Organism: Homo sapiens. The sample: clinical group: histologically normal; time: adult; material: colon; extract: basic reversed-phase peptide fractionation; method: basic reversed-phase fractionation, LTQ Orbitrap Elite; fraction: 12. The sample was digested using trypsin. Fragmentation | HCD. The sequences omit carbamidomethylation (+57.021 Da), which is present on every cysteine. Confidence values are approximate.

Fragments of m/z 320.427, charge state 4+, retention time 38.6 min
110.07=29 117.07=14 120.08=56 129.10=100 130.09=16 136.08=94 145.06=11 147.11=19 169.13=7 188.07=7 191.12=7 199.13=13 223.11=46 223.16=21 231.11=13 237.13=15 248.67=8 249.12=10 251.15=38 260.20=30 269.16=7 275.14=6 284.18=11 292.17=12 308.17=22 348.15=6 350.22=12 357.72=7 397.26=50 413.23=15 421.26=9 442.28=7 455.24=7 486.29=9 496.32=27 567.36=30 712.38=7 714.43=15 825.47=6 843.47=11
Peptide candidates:
* GSYKEFAVHLK [near certain]
Theoretical neutral mass: 1277.6768 Da
Intensity explained: 86%
Bonds covered: 9 of 10
Organism: Homo sapiens
Precursor neutral mass: 1277.679 Da
Peak labels: 110.07 (immonium H), 117.07 (a2), 120.08 (immonium F), 129.10 (y1-H2O), 130.09 (y1-NH3), 136.08 (immonium Y), 145.06 (b2), 147.11 (y1), 199.13 (y3^2+), 223.16 (internal-HL-CO), 237.13 (internal-VH), 248.67 (y4^2+), 251.15 (internal-HL), 260.20 (y2), 284.18 (y5^2+), 292.17 (internal-YK), 308.17 (internal-AVH), 348.15 (b6-NH3^2+), 350.22 (internal-VHL), 357.72 (y6^2+), 397.26 (y3), 413.23 (y7-H2O^2+), 421.26 (internal-AVHL), 455.24 (internal-FAVH), 486.29 (y8^2+), 496.32 (y4), 567.36 (y5), 714.43 (y6), 825.47 (y7-H2O), 843.47 (y7)